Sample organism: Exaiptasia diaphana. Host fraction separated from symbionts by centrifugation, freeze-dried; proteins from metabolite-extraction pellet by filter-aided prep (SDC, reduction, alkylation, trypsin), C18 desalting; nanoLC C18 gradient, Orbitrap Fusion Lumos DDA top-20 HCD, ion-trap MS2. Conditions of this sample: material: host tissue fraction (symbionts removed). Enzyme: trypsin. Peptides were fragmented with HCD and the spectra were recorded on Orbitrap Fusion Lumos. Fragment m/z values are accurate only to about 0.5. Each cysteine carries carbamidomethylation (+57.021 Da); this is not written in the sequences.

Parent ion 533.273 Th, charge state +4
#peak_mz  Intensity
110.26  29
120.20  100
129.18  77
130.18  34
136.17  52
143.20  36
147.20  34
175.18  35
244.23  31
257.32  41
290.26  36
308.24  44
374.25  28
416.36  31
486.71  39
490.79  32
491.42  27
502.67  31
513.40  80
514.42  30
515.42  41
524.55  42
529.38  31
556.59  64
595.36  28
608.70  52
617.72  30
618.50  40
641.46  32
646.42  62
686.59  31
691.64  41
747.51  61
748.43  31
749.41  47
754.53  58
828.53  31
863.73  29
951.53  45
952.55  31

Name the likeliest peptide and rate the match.
GIHPDDNFDDHIIKPIQR
Reliability: almost certain, 99%

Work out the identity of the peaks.
110.26 is immonium H, 120.20 is immonium F, 143.20 is a2+, 175.18 is y1+, 290.26 is b3-H2O+, 308.24 is b3+, 374.25 is y9+++, 416.36 is y3+, 491.42 is b13-H2O+++, 513.40 is y4+, 514.42 is y4+ M+1, 608.70 is y15+++, 617.72 is y10++, 641.46 is y5+, 691.64 is y11++, 749.41 is b7+, 754.53 is y6+, 863.73 is y14++

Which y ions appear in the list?
y1, y3, y4, y5, y6, y9, y10, y11, y14 and y15.

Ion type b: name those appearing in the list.
b3 and b7.

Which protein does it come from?
Dynein light intermediate chain (A0A913XXY4), residues 307 to 324.